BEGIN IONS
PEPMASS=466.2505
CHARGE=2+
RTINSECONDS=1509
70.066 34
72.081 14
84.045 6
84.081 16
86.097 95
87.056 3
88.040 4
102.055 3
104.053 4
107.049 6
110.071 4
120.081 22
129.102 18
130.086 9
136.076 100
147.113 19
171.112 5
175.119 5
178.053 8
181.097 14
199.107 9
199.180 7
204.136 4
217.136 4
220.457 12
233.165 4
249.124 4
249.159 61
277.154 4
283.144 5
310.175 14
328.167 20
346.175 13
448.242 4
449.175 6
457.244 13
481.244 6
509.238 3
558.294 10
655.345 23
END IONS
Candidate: YIPTFYK (95%)
Molecular formula: C48H66N8O11 | Precursor mass error: +1.4 ppm | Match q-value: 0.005 | Protein match: Protein transport protein SEC31 (PF3D7_0214100, O96221) | Location: 385-391 | Species: Plasmodium falciparum
Assignments:
136.08: immonium Y
86.10: immonium L/I
249.16: a2
70.07: immonium P
655.35: y5
120.08: immonium F
328.17: internal PTF-H2O
147.11: y1
129.10: y1-H2O
84.08: immonium K-NH3
181.10: internal PT-H2O
310.18: y2
457.24: y3
346.18: internal PTF
558.29: y4
130.09: y1-NH3
199.11: internal PT
171.11: internal PT-CO
249.12: internal TF
277.15: b2
509.24: internal PTFY

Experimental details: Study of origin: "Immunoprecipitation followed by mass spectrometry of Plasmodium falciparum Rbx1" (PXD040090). Material from Plasmodium falciparum 3D7 was analysed. The sample: genotype: episomal PfRbx1-myc expression; treatment: Myc-Trap immunoprecipitation; extract: anti-Myc immunoprecipitate eluate. The enzyme used for digestion was trypsin. Recorded with HCD fragmentation (instrument: Q Exactive HF).